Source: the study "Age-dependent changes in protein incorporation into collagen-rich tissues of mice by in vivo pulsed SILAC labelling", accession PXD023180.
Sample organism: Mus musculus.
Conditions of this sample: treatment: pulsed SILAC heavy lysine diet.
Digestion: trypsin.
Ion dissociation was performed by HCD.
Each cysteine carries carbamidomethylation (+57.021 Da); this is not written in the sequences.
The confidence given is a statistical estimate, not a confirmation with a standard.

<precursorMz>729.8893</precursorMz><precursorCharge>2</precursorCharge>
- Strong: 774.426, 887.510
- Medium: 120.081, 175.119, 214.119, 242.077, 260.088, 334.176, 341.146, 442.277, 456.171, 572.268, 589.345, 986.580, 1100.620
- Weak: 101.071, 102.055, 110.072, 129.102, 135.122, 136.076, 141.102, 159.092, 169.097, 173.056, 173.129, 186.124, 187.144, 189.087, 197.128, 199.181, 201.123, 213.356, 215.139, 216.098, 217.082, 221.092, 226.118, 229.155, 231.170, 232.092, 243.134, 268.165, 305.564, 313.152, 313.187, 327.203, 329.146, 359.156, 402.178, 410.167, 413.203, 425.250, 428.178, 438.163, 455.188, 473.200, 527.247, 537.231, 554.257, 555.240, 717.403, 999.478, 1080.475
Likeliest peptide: DGSVNVLGQFPAVR
ID confidence: very high
Calculated mass: 1457.7627 Da
Intensity explained: 70%
Bonds covered: 10 of 13
Protein match: Collagen alpha-3(VI) chain (Col6a3, E9PWQ3)
Position in protein: 842-855
Precursor neutral mass: 1457.764 Da
Order taken from the database: D1-G2, P11-V13
Peak assignments:
101.071	Q immonium
120.081	F immonium
141.102	int PA-CO
169.097	int PA
173.056	b2
175.119	y1
186.124	int VN-CO
214.119	int VN
232.092	a3
242.077	b3-H2O
260.088	b3
268.165	int PAV
313.187	int VNV
327.203	int NVL
341.146	b4-H2O
359.156	b4
425.250	y4-NH3
442.277	y4
455.188	b5-H2O
456.171	b5-NH3
473.200	b5
554.257	b6-H2O
555.240	b6-NH3
572.268	b6
589.345	y5
717.403	y6
774.426	y7
887.510	y8
986.580	y9
1100.620	y10